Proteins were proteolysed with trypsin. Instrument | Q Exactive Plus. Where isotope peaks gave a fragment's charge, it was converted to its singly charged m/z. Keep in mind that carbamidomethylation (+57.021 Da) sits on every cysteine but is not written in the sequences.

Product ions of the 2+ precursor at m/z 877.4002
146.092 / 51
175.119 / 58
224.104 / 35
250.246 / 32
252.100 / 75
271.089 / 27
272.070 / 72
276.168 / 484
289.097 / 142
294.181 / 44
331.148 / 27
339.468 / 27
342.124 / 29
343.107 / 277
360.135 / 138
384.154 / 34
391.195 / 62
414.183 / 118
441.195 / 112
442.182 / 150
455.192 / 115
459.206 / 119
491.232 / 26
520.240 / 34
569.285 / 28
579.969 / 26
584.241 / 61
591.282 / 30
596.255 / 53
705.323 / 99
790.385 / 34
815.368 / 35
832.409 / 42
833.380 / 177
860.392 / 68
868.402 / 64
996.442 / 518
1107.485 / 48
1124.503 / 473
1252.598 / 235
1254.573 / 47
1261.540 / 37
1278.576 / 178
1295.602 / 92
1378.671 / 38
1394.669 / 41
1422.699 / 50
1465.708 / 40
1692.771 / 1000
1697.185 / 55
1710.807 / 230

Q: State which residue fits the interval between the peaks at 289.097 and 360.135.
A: The step is 71.038; alanine (A) has residue mass 71.037 and matches it.

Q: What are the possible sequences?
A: {"QCAVK[+43.0058]QYQNAEDTR": "90%"}

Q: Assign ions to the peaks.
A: y1 +R = 175.12; y2 +T = 276.17; y3 +D = 391.20; y4 +E = 520.24; y5 +A = 591.28; y6 +N = 705.32; y7 +Q = 833.38; y8 +Y = 996.44; y9 +Q = 1124.50; y10 +K[+43.0058] = 1295.60; y11 +V = 1394.67; y12 +A = 1465.71; b2 +QC = 289.10; b3 +A = 360.14; b4 +V = 459.21; y7-H2O = 815.37; y9-NH3 = 1107.49; y10-NH3 = 1278.58; b2-H2O = 271.09; b2-NH3 = 272.07; b3-H2O = 342.12; b3-NH3 = 343.11; b4-H2O = 441.20; b4-NH3 = 442.18; precursor-H2O^2 = 868.40; int. CAV = 331.15

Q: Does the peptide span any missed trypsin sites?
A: No site was missed.

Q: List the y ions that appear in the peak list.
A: y1, y2, y3, y4, y5, y6, y7, y8, y9, y10, y11 and y12.